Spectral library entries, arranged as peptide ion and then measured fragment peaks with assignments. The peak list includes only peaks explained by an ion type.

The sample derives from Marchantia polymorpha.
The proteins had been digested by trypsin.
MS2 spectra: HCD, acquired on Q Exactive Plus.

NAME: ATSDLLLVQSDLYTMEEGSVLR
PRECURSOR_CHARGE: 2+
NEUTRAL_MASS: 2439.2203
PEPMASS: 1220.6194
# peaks
1) 173.092 5 [b2]
2) 175.118 14 [y1]
3) 227.175 6 [int LL]
4) 228.133 5 [int VQ]
5) 288.202 7 [y2]
6) 316.149 13 [int SDL]
7) 375.148 14 [b4]
8) 429.233 9 [int SDLL]
9) 460.239 11 [a5]
10) 470.223 13 [b5-H2O]
11) 488.233 25 [b5]
12) 531.324 14 [y5]
13) 573.319 8 [a6]
14) 583.307 26 [b6-H2O]
15) 601.317 43 [b6]
16) 660.365 13 [y6]
17) 686.404 6 [a7]
18) 696.393 22 [b7-H2O]
19) 714.403 26 [b7]
20) 789.405 12 [y7]
21) 795.452 10 [b8-H2O]
22) 813.467 20 [b8]
23) 941.524 6 [b9]
24) 1021.499 29 [y9]
25) 1184.556 32 [y10]
26) 1297.646 19 [y11]
27) 1412.664 26 [y12]
28) 1499.698 60 [y13]
29) 1609.757 14 [y14-H2O]
30) 1610.741 19 [y14-NH3]
31) 1627.760 100 [y14]
32) 1726.824 77 [y15]
33) 1839.912 41 [y16]
Est. probability: 0.99

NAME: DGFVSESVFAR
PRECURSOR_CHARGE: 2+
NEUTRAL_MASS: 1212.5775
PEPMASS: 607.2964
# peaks
1) 102.055 4 [imm E]
2) 120.081 100 [imm F]
3) 145.060 2 [a2]
4) 169.097 2 [int VS-H2O]
5) 173.056 4 [b2]
6) 175.119 7 [y1]
7) 187.107 4 [int VS]
8) 217.082 4 [int SE]
9) 219.149 6 [int FV-CO]
10) 246.156 4 [y2]
11) 247.144 2 [int FV]
12) 292.128 6 [a3]
13) 320.123 36 [b3]
14) 376.195 3 [y3-NH3]
15) 391.197 2 [a4]
16) 393.223 5 [y3]
17) 419.190 3 [b4]
18) 492.295 4 [y4]
19) 579.324 17 [y5]
20) 708.366 14 [y6]
21) 777.393 3 [y7-H2O]
22) 795.398 81 [y7]
23) 876.453 2 [y8-H2O]
24) 894.466 36 [y8]
Est. probability: 0.99

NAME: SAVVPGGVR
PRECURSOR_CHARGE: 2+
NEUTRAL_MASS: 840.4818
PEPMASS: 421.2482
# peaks
1) 131.081 16 [a2]
2) 157.097 2 [int GV]
3) 158.092 1 [y1-NH3]
4) 159.076 24 [b2]
5) 171.113 1 [int AV]
6) 171.149 8 [int VV-CO]
7) 175.119 5 [y1]
8) 199.144 3 [int VV]
9) 212.104 1 [int PGG]
10) 240.134 1 [b3-H2O]
11) 243.145 25 [y5++]
12) 258.144 51 [b3]
13) 311.171 3 [int VPGG]
14) 329.219 3 [a4]
15) 357.212 3 [b4]
16) 371.203 1 [y4-NH3]
17) 377.731 2 [y8++]
18) 388.230 4 [y4]
19) 468.257 5 [y5-NH3]
20) 485.283 100 [y5]
21) 584.351 26 [y6]
22) 683.418 16 [y7]
Est. probability: 0.99